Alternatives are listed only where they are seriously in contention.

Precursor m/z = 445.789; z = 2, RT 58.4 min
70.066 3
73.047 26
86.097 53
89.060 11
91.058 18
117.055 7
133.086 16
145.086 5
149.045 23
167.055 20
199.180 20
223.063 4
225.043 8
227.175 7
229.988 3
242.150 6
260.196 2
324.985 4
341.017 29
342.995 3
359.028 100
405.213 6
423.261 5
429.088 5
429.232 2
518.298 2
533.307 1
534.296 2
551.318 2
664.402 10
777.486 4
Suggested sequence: ILLQYLK, 0.50 / LLLQYLK, 0.50
Mass alone cannot separate the I and L versions.
Measured neutral mass: 889.563 Da
Peak identities (best match): 86.10 [Imm-L/I] | 199.18 [a2] | 227.18 [b2] | 260.20 [y2] | 405.21 [internal-LQY] | 423.26 [y3] | 518.30 [internal-LLQY] | 533.31 [y4-H2O] | 534.30 [y4-NH3] | 551.32 [y4] | 664.40 [y5] | 777.49 [y6]

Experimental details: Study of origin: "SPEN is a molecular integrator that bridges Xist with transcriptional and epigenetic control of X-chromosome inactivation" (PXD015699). organism=Mus musculus. Recorded for this sample: material: nuclear extract; extract: GFP-trap immunoprecipitate. Proteolysis was carried out with trypsin. Data were collected with HCD fragmentation on Q Exactive HF-X.